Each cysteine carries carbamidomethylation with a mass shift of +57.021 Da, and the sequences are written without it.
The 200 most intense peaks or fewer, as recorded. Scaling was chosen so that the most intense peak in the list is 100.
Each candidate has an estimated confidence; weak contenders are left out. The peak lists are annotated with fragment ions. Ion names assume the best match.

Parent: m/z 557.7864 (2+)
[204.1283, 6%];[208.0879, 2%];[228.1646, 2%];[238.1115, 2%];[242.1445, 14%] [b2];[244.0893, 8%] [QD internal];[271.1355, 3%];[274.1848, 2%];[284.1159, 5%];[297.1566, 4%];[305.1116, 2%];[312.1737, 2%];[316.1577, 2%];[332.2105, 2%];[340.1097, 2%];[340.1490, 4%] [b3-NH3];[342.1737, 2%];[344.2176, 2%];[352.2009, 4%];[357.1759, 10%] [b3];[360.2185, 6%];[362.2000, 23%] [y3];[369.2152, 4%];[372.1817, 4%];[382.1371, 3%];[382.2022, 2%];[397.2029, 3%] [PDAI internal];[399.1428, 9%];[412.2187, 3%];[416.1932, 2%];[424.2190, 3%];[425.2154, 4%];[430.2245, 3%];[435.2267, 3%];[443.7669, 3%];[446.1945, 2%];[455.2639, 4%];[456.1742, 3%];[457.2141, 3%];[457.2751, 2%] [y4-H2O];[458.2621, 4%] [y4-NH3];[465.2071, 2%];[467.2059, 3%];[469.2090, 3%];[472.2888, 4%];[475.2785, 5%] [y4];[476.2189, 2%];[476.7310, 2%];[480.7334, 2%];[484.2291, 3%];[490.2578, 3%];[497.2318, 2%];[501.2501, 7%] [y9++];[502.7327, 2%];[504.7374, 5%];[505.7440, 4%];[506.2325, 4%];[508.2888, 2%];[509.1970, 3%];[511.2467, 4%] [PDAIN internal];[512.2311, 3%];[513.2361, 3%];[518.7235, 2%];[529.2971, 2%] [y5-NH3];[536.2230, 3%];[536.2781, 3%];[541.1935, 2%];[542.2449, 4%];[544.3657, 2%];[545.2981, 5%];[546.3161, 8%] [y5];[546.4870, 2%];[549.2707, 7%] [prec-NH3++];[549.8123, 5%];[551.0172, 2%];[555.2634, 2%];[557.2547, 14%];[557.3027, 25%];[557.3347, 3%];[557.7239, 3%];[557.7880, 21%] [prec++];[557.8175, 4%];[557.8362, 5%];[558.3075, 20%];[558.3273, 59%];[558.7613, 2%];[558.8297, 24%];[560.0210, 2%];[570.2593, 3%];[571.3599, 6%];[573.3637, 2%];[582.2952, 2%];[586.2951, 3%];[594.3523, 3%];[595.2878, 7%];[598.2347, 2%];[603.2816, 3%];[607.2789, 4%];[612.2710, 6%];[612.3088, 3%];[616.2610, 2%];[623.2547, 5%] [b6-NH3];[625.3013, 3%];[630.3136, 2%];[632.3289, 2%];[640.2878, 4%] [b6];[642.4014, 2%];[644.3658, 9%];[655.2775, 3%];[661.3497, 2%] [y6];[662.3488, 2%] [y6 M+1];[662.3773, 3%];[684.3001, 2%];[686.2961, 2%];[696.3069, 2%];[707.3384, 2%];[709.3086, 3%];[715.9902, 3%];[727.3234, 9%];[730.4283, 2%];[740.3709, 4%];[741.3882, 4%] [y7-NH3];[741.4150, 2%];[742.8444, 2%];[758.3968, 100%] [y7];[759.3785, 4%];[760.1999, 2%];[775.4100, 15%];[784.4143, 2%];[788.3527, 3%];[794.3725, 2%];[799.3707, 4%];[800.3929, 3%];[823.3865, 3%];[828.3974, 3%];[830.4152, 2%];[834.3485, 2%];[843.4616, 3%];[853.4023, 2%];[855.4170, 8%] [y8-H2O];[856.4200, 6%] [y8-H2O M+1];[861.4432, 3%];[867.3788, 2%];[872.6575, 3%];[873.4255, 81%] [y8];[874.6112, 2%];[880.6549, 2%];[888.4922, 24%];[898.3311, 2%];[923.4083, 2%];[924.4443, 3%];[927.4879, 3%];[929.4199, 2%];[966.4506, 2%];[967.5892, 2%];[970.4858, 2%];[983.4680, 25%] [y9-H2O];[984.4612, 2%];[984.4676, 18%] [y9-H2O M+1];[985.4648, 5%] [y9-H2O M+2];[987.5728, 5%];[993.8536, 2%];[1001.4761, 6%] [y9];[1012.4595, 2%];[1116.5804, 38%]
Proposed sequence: LQDPDAINTK (high)
Precursor mass error: -7.5 ppm
Observed mass: 1113.558 Da

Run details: The protein sample was treated with trypsin for digestion.